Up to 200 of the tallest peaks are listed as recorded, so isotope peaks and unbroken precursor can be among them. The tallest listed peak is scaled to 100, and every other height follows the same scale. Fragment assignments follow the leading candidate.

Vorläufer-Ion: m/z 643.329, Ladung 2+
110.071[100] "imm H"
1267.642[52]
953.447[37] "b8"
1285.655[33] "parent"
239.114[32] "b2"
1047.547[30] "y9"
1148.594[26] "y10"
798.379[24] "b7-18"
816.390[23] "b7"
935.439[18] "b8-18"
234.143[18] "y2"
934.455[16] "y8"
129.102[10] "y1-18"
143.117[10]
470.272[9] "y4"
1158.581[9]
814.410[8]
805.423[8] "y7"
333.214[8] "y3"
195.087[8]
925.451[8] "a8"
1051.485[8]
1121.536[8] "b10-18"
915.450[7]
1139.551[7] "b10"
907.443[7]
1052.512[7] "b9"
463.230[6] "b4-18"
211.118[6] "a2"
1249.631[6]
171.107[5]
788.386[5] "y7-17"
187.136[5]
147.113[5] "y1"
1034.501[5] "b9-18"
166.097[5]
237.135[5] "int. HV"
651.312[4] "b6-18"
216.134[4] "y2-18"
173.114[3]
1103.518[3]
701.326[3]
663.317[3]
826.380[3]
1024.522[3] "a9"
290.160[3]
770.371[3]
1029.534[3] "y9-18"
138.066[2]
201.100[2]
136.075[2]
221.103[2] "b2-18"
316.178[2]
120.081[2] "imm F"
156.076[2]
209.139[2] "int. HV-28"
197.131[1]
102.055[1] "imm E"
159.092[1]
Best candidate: HTIESTFHVSK
Est. probability: 99%
PTMs: none; Theoretical neutral mass: 1284.6463 Da; Order not shown by the fragments: S5-F7

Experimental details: Proteins were subjected to digestion with trypsin.